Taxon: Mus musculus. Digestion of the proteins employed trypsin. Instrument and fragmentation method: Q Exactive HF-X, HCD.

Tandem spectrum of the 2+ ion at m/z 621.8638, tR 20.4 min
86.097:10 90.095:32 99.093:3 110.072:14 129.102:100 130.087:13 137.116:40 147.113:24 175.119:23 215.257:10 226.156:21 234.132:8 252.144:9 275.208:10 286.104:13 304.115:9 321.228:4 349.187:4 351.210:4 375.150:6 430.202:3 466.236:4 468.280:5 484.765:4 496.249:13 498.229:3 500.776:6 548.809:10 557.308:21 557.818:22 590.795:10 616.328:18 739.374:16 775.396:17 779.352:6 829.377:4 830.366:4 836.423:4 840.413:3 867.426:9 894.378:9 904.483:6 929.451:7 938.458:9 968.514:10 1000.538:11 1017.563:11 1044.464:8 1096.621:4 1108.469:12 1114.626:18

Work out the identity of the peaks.
y1 147.113
y2 275.208
y7 904.483
y8 1017.563
y9 1114.626
y9 2+ 557.818
b2 226.156
b4 468.280
b8 968.514
b8 2+ 484.765
b9 1096.621
b9 2+ 548.809
y1-H2O 129.102
y1-NH3 130.087
y8-NH3 1000.538
y8-NH3 2+ 500.776
b3-H2O 321.228
immonium L/I 86.097

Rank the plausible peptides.
KPLEKEGWKK
P(correct): 99%
Looks chimeric with: SSEAQKDFSSR (2+, m/z 621.29): y1 175.119, b3 304.115, b4 375.150, y4 496.249, y6 739.374